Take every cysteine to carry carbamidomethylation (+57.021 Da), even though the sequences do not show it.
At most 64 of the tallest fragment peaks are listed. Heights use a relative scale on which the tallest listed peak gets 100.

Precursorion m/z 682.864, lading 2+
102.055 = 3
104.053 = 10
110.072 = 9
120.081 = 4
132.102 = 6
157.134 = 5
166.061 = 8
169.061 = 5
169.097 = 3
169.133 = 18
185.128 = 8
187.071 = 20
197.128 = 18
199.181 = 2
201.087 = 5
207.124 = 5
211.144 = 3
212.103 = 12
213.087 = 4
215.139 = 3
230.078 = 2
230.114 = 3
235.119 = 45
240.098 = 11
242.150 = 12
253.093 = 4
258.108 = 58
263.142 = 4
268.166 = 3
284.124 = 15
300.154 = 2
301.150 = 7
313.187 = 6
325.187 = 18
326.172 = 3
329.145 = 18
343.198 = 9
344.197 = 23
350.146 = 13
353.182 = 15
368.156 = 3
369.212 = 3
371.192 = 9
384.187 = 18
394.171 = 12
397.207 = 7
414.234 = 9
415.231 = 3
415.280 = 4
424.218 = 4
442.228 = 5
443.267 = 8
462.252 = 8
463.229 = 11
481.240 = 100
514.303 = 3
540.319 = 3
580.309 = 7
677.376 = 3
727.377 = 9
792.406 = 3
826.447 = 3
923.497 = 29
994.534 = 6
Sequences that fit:
- EGALAPVFVPHDL (very high)
Modified residues: none | Formula: C64H97N15O18 | Calculated mass: 1363.7136 Da | Matched intensity: 78% | Observed mass: 1363.713 Da | Order taken from the database: E1-G2, H11-D12
Peak labels:
ion	m/z
y4	481.240
b3	258.108
int PH	235.119
y8	923.497
int PVF	344.197
b2	187.071
y3	384.187
int PV	197.128
int PV-CO	169.133
b4-H2O	353.182
int PHD	350.146
int GAL	242.150
y4-H2O	463.229
b3-H2O	240.098
a4	343.198
y6	727.377
b4	371.192
imm. H	110.072
a5	414.234
int PVFV	443.267
y8^2	462.252
int AL	185.128
y5	580.309
y1	132.102
int GALA	313.187
y9	994.534
b2-H2O	169.061
int AL-CO	157.134
int PH-CO	207.124
b5	442.228
int HD	253.093
b5-H2O	424.218
imm. F	120.081
a3	230.114
y7	826.447
a1	102.055
int APV	268.166
int PVFVPH	677.376
int APVF	415.231
int AP	169.097
int PVFVP	540.319

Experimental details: Digestion enzyme: trypsin. The instrument was Q Exactive HF, and the fragmentation method was HCD.